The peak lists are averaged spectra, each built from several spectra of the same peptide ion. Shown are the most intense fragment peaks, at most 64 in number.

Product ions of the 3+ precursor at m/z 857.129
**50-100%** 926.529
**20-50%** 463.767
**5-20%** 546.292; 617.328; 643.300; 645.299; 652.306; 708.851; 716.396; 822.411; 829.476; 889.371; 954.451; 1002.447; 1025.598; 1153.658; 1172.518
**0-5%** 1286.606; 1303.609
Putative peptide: TSVEDLDELSTLLQVPLVAGTVNR
How sure: fairly confident, 90%
Next best: none close
Molecular formula: C111H189N29O40 | Intensity explained: 79%
Fragment matches:
- 546.292: y5
- 617.328: y6
- 716.396: y7
- 829.476: y8
- 926.529: y9
- 463.767: y9++
- 1025.598: y10
- 1153.658: y11
- 645.299: b6
- 889.371: b8
- 1002.447: b9
- 1303.609: b12
- 1172.518: b11-H2O

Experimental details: The sample analysed here came from Zea mays. Dissociation method: CID.